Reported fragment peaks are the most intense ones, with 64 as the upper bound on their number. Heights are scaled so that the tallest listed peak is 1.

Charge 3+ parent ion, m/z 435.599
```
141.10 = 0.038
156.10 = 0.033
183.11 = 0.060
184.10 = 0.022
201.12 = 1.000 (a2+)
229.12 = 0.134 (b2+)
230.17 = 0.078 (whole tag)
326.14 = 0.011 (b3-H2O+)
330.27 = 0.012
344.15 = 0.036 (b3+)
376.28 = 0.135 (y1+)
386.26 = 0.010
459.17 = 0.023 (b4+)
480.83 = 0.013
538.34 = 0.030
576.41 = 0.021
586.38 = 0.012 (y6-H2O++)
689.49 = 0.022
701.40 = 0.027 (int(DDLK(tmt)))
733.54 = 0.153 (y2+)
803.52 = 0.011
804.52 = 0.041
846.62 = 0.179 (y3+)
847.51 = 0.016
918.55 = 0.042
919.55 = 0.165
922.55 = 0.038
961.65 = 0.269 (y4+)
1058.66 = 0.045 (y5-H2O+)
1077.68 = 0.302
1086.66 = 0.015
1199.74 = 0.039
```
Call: DLDDLK(tmt)K(tmt) - 98%
Share of listed intensity explained: 69%
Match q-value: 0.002
Order not fixed by the main ion series: D1-L2

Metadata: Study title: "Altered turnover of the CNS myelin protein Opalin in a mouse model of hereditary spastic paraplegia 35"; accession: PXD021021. The sample was taken from Mus musculus. Sample conditions: material: brain myelin; mixed conditions: wild type and FA2H knockout at 6, 13 and 17 months. Protease used: trypsin. Acquisition instrument: LTQ Orbitrap Velos. Fragments with a clear isotope pattern were recalculated as singly charged ions.